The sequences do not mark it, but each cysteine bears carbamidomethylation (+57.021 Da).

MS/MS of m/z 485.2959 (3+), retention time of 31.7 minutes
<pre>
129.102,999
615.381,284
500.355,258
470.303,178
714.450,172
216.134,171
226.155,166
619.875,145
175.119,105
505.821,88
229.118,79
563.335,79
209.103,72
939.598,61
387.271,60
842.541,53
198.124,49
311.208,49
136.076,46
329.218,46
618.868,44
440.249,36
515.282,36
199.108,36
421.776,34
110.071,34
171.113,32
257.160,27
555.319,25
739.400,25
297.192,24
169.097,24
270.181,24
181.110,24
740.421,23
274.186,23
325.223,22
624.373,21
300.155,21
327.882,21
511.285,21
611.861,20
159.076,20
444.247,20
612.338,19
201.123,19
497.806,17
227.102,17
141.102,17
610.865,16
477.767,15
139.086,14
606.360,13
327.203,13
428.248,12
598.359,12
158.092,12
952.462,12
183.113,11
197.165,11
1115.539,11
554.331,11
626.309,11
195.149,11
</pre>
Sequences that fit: no confident match

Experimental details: Sample organism: Mus musculus. Conditions of this sample: strain: embryonic stem cells; material: FLAG immunoprecipitate, gel band near 50 kDa; extract: anti-FLAG immunoprecipitation, in-gel trypsin/LysC digest. Enzymatic digestion was performed using trypsin. Instrument | Q Exactive.